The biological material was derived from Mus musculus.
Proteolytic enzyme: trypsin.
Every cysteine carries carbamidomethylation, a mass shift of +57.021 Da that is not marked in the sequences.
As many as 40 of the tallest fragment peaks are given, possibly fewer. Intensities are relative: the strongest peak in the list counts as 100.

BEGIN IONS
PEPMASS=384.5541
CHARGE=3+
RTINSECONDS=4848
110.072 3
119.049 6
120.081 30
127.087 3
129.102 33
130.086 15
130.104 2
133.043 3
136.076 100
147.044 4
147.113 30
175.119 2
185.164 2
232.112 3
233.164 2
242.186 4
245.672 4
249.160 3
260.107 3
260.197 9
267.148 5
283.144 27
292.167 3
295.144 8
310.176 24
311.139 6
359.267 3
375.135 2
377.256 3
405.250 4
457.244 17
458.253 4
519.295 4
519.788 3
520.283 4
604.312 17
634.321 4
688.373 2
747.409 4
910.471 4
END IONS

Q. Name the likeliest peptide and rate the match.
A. LKYLDCVIK
Estimated confidence: 0.99
Also possible: -

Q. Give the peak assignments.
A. y1-H2O at 129.102, y1-NH3 at 130.086, y1-H2O isotope at 130.104, Imm-C(cam) at 133.043, Imm-Y at 136.076, y1 at 147.113, int CV-CO at 232.112, b2 at 242.186, int CV at 260.107, y2 at 260.197, int KY at 292.167, y3 at 359.267, int DCV at 375.135, a3 at 377.256, b3 at 405.250, y4 at 519.295, y8++ at 519.788, y5 at 634.321, y6 at 747.409, y7 at 910.471

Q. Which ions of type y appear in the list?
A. y1, y2, y3, y4, y5, y6, y7 and y8.

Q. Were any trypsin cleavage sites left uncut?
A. The number of missed sites is 1: after K2.

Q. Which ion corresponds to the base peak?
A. m/z 136.076 is due to Imm-Y, that is, the immonium ion of tyrosine.